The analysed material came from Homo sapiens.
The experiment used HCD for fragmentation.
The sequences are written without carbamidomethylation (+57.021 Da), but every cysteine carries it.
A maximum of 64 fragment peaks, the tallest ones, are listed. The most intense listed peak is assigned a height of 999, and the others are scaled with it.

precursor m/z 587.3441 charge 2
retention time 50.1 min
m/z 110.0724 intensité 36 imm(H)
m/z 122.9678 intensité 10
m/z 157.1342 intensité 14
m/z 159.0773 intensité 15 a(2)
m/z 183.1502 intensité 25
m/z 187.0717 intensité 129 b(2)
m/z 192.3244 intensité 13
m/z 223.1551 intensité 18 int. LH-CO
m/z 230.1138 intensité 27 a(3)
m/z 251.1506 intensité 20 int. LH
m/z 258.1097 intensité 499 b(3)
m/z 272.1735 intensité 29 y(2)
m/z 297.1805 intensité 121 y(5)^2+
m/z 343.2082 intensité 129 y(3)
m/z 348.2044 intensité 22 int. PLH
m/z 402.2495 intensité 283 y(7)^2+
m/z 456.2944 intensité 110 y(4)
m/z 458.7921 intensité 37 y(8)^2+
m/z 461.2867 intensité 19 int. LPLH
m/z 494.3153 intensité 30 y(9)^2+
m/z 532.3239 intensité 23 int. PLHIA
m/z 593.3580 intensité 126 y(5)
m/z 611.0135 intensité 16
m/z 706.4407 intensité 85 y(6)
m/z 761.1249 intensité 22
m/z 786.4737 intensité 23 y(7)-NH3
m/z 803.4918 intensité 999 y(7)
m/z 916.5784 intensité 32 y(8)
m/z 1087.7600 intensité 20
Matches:
1. ADALPLHIAPR	99%
Monoisotopic mass: 1172.6666 Da
Precursor error: +6.0 ppm
Explained intensity: 96%
Cleavages seen: 8 of 10
Protein: E3 ubiquitin-protein ligase ZNRF1 (ZNRF1, Q8ND25)
Protein's organism: Homo sapiens